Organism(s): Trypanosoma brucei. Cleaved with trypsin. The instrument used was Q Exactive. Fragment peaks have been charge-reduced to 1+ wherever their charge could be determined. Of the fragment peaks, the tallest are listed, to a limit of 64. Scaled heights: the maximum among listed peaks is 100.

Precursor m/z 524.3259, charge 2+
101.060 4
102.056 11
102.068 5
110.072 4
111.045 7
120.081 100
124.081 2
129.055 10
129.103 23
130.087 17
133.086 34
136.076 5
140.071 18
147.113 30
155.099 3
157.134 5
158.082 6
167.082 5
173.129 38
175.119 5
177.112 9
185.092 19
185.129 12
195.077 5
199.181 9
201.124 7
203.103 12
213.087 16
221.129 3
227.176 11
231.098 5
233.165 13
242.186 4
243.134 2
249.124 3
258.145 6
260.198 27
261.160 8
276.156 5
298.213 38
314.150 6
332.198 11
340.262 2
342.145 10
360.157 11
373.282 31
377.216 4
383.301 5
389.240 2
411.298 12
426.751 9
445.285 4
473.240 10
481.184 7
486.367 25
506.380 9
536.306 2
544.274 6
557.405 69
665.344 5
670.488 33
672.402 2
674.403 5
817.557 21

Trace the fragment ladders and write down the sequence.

The neutral mass calculated from the precursor m/z 524.3259 and charge 2+ is 1046.637 Da.

The y ions, taken from the C-terminus, build up from water plus a proton (19.018):
y1 147.113: +128.095 = K
y2 260.198: +113.085 = L/I
y3 373.282: +113.084 = L/I
y4 486.367: +113.085 = L/I
y5 557.405: +71.038 = A
y6 670.488: +113.083 = L/I
y7 817.557: +147.069 = F
From: last y ion; to: whole peptide (MH+); difference: 230.09 = a gap that may be E + T (this step gives no order)

Sequence with mass gaps: <230.09>FLALLLK. Each L may be isoleucine.

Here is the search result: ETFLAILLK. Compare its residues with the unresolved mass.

ET weighs 230.090, for the gap of 230.09.
Total: 1046.638 Da calculated, 1046.637 Da from the precursor.

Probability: 0.99
Peak identities:
| m/z | ion |
|---|---|
| 102.056 | a(1) |
| 120.081 | immonium F |
| 129.103 | y(1)-18 |
| 130.087 | y(1)-17 |
| 147.113 | y(1) |
| 157.134 | int LA-28 |
| 185.129 | int LA |
| 199.181 | int IL-28 |
| 203.103 | a(2) |
| 213.087 | b(2)-18 |
| 221.129 | int TF-28 |
| 227.176 | int IL |
| 231.098 | b(2) |
| 233.165 | int FL-28 |
| 242.186 | y(2)-18 |
| 249.124 | int TF |
| 260.198 | y(2) |
| 261.160 | int FL |
| 298.213 | int LAI |
| 332.198 | int FLA |
| 340.262 | int ILL |
| 360.157 | b(3)-18 |
| 373.282 | y(3) |
| 411.298 | int LAIL |
| 445.285 | int FLAI |
| 473.240 | b(4)-18 |
| 486.367 | y(4) |
| 544.274 | b(5)-18 |
| 557.405 | y(5) |
| 670.488 | y(6) |
| 817.557 | y(7) |